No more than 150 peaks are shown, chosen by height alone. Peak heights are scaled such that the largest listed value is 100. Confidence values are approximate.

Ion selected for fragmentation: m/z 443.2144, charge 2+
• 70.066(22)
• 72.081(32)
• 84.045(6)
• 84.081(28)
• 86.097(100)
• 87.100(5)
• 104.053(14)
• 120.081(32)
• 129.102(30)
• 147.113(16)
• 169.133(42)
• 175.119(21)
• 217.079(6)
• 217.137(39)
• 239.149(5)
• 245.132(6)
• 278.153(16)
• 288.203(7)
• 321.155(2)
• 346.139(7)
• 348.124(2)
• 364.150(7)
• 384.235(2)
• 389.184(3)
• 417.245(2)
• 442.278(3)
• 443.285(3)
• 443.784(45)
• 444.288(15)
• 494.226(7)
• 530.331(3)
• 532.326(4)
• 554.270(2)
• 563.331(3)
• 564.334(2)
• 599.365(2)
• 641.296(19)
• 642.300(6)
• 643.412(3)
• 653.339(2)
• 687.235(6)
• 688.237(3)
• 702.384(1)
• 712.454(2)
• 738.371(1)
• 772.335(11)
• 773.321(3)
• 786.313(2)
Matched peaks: E-H2O immonium = 84.045, K-NH3 immonium = 84.081, L/I immonium = 86.097, L/I immonium M+1 = 87.100, M immonium = 104.053, F immonium = 120.081, y1-H2O = 129.102, y1 = 147.113, a2 = 217.137, b2 = 245.132, y2 = 278.153, y5++ = 321.155, FSE-H2O internal = 346.139, SEM internal = 348.124, FSE internal = 364.150, y3-H2O = 389.184, y4 = 494.226, y5 = 641.296, y5 M+1 = 642.300, y6 = 772.335
Possible identities:
- IMFSEMK	98%
Monoisotopic mass: 884.4136 Da | Mass error: +0.7 ppm | Intensity explained: 60% | Bond coverage: 5 of 6

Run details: The sample was taken from Mus musculus. The digest was prepared with trypsin. Tandem mass spectra were obtained on Q Exactive HF-X by means of HCD fragmentation.